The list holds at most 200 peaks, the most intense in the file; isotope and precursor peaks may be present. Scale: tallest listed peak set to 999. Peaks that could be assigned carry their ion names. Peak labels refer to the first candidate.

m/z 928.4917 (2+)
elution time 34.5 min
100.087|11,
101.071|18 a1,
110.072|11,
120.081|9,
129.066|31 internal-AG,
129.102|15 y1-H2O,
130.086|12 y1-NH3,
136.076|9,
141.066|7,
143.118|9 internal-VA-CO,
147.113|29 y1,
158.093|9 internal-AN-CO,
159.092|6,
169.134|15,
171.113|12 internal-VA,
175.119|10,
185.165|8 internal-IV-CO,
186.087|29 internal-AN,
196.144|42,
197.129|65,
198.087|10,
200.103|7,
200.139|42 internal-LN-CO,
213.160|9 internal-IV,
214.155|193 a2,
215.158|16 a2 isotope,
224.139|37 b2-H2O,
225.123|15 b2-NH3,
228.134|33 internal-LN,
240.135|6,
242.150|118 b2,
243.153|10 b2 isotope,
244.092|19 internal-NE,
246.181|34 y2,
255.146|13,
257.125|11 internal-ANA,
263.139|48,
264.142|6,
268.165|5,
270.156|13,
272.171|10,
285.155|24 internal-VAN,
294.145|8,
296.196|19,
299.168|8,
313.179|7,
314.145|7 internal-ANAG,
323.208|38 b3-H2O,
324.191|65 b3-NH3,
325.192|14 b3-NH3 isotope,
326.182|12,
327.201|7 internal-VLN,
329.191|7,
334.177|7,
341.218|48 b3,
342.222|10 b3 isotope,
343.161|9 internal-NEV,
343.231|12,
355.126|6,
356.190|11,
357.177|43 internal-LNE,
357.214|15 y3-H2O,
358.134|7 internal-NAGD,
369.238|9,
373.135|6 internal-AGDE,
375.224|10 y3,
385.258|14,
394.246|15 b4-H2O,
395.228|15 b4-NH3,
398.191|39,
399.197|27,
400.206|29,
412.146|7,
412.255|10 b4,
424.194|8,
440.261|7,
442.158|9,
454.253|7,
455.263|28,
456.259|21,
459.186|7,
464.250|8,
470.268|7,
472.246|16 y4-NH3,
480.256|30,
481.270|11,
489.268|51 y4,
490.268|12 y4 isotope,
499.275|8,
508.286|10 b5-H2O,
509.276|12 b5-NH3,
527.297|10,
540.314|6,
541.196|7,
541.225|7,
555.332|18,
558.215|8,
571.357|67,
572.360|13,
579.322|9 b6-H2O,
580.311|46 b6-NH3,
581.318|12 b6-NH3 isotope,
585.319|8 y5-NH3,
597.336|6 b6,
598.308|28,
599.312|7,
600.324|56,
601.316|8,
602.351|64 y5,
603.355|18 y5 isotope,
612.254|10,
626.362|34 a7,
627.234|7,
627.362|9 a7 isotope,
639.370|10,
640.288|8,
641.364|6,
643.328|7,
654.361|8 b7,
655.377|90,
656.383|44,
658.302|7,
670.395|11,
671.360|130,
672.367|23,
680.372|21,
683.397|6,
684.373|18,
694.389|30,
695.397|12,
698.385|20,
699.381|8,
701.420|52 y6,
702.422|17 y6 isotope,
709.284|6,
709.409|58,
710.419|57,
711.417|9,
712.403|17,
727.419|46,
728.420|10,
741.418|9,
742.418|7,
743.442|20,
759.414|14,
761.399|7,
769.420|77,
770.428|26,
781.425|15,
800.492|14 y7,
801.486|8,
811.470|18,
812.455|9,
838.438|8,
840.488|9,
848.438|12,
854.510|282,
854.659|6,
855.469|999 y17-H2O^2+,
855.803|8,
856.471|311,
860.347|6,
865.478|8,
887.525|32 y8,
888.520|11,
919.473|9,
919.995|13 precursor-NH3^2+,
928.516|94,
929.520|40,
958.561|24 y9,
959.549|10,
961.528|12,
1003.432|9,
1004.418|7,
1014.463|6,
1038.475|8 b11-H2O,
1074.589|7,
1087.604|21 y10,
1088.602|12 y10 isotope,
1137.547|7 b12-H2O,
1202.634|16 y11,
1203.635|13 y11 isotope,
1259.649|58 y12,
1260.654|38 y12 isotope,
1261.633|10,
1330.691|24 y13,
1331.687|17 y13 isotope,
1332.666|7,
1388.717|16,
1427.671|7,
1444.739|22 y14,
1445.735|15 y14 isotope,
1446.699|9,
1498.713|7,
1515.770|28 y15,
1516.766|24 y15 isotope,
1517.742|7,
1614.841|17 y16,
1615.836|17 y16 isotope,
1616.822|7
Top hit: QIVANAGDEASVVLNEVK, 99%
Modified residues: none; Formula: C79H134N22O29; Calculated monoisotopic mass: 1854.9687 Da; Error: +0.1 ppm; Backbone bonds with an ion: 16 of 17; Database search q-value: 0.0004; Source protein: Chaperonin GroEL (groEL, A0A177N0W5); Position in protein: 453-470; Measured neutral mass: 1854.969 Da; Residues the ladder does not order: Q1-I2

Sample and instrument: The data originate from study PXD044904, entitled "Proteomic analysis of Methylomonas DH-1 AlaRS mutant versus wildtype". The sample was sourced from Methylomonas sp. Conditions of this sample: strain: DH-1; material: cells; medium: nitrate mineral salts medium with 20% methane. Peptides were generated by digestion with trypsin. MS instrument: Q Exactive Plus | fragmentation: HCD.